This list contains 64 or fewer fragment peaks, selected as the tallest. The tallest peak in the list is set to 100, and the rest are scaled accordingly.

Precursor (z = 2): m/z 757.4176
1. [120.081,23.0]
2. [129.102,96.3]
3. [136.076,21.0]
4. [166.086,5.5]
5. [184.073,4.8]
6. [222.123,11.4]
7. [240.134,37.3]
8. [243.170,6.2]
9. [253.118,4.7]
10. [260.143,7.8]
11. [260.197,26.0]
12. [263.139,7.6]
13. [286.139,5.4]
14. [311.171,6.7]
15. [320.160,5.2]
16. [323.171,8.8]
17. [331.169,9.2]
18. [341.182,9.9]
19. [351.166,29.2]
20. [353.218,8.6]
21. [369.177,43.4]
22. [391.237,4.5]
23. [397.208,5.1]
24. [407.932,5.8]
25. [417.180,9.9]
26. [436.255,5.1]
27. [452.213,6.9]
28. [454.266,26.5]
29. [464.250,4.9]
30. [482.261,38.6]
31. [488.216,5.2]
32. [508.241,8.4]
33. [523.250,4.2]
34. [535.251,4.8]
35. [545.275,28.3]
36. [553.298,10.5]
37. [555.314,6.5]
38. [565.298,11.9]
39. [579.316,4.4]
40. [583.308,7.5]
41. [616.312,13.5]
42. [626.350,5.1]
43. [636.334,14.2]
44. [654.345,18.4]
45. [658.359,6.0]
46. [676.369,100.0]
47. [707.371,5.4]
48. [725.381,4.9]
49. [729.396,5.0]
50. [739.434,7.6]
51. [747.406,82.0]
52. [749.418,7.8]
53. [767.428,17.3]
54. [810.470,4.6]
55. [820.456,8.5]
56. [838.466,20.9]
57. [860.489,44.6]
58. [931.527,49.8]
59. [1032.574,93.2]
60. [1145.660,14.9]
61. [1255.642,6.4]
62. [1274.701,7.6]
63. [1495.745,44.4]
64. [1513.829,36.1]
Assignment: (pyro)-QKEITALAPSTMKI
Certainty: very high
Also possible: none in contention
Elemental formula: C67H116N16O21S; Monoisotopic mass: 1512.8222 Da; Precursor error: -1.0 ppm; Cleavages seen: 10 of 13; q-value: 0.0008; Measured neutral mass: 1512.821 Da
Identified fragments:
b2-H2O: 222.123
b2: 240.134
y2-NH3: 243.170
internal MK: 260.143
y2: 260.197
internal PST: 286.139
a3: 341.182
b3-H2O: 351.166
internal ALAP: 353.218
b3: 369.177
y3: 391.237
internal PSTM: 417.180
a4: 454.266
b4-H2O: 464.250
b4: 482.261
internal PSTMK: 545.275
b11-H2O(2+): 553.298
a5: 555.314
b5-H2O: 565.298
y5: 579.316
b5: 583.308
a6: 626.350
b6-H2O: 636.334
b6: 654.345
y6-H2O: 658.359
y6: 676.369
y7-H2O: 729.396
a7: 739.434
y7: 747.406
b7-H2O: 749.418
b7: 767.428
a8: 810.470
b8-H2O: 820.456
b8: 838.466
y8: 860.489
y9: 931.527
y10: 1032.574
y11: 1145.660
y12: 1274.701
p: 1513.829

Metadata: Species in the dataset: Homo sapiens and Human immunodeficiency virus 1. The sample: strain: CD4.221-C*12:02; material: B lymphoblastoid cells; treatment: HIV-1 NL4-3 PolV472A infection; genotype: virus Pol V472A mutant; time: 3 days post infection; extract: HLA class I peptides (W6/32 immunoprecipitation); fraction: odd fraction pool. There was no protease digestion in this experiment. Mass spectrometer: Q Exactive HF.